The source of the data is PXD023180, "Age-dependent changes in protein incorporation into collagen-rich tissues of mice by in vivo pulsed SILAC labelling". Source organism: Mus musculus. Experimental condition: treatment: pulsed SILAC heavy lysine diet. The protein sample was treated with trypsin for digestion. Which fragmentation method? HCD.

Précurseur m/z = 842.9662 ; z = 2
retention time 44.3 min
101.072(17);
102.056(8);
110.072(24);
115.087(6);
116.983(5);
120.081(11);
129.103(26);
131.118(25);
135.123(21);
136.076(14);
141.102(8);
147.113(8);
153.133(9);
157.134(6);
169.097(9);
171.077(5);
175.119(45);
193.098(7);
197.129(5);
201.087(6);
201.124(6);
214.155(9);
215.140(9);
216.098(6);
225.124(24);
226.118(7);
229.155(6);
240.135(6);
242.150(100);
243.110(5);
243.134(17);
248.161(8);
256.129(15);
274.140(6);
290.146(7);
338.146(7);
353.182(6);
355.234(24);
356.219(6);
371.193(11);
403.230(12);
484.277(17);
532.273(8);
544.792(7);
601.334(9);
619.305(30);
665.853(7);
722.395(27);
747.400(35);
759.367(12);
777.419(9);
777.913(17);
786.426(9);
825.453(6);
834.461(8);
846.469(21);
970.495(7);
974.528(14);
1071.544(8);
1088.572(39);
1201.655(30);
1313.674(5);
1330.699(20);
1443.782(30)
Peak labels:
242.150 → b2+
175.119 → y1+
1088.572 → y9+
747.400 → y6+
1201.655 → y10+
619.305 → y5+
1443.782 → y12+
722.395 → y12++
225.124 → b2-NH3+
355.234 → b3+
846.469 → y7+
1330.699 → y11+
243.134 → int LE
484.277 → b4+
777.913 → y13-NH3++
101.072 → Q immonium
974.528 → y8+
403.230 → y3+
371.193 → int QLE
777.419 → y13-H2O++
215.140 → int LE-CO
601.334 → y10++
214.155 → a2+
786.426 → y13++
532.273 → y4+
102.056 → E immonium
1071.544 → y9-NH3+
290.146 → y2+
544.792 → y9++
665.853 → y11++
353.182 → int QLE-H2O
356.219 → int LEL
243.110 → int NQ
1313.674 → y11-NH3+
Call: IQLELNQVKSEIDR
Conf.: near certain, 99%
Formula: C72H125N21O25 | Calculated monoisotopic mass: 1683.9155 Da | Backbone bonds with an ion: 13 of 13 | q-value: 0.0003